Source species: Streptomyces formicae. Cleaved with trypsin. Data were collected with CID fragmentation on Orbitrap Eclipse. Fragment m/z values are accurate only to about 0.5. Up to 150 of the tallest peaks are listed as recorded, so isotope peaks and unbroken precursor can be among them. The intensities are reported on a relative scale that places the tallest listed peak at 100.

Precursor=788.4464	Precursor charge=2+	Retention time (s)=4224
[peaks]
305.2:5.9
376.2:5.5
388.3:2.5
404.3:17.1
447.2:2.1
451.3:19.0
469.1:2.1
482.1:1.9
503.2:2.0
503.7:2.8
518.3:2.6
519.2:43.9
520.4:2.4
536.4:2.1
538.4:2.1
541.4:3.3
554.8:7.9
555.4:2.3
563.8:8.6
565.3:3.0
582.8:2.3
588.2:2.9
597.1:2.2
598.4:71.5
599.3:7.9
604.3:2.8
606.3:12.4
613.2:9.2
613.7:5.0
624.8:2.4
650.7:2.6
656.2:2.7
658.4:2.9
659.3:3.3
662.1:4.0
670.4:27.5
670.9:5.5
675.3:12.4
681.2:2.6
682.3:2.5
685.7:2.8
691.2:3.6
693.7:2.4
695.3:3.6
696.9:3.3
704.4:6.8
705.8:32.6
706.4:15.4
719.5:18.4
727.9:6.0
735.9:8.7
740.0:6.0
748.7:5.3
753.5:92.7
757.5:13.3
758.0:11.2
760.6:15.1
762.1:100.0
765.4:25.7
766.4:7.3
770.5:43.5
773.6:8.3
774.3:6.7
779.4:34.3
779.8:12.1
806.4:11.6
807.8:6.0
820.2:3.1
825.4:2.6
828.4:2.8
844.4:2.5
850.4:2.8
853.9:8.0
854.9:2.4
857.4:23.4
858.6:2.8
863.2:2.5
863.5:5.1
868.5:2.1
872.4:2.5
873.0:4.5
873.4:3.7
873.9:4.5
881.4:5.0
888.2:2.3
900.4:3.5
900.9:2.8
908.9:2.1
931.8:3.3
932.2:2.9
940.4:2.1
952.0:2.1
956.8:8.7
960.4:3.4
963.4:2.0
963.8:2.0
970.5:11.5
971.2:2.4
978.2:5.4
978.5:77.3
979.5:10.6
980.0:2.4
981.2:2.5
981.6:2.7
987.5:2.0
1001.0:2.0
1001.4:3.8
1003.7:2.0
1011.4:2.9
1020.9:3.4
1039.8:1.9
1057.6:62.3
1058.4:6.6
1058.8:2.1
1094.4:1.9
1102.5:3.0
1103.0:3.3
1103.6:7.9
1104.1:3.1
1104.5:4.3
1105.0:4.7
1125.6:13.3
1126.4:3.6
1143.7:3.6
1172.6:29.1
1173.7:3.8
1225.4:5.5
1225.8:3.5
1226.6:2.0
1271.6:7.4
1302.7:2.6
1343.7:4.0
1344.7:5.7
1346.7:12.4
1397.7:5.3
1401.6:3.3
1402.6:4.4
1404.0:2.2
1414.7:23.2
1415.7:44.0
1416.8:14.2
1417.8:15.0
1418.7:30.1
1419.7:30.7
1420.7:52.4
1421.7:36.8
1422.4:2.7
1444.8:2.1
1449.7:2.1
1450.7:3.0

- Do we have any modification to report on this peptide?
  The answer is yes: a TMTpro tag on the N-terminus and a TMTpro tag on K9.

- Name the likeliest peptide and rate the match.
  [+304.2071]-VDSLSGDFK[+304.2071]
Conf.: 99%
Close rivals: none in contention

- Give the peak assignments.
  b_7 = 978.5, y_2 = 598.4, y_7 = 1057.6, b_2 = 519.2, y_4 = 770.5, p-H2O(2+) = 779.4, y_8 = 1172.6, y_5 = 857.4, y_1 = 451.3, b_4 = 719.5, b_1 = 404.3, b_8 = 1125.6, b_3 = 606.3, b_5 = 806.4, y_6 = 970.5, b_7+i = 979.5, y_2+i = 599.3, y_7+i = 1058.4, a_1 = 376.2, b_6 = 863.5, y_8+i = 1173.7, b_8+i = 1126.4, b_7-H2O = 960.4, y_5+i = 858.6, b_2+i = 520.4

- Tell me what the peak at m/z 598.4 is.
  The identity of the m/z 598.4 peak is y_2: the last 2 residues (FK), charge 1+.

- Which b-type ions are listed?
  b1, b2, b3, b4, b5, b6, b7 and b8.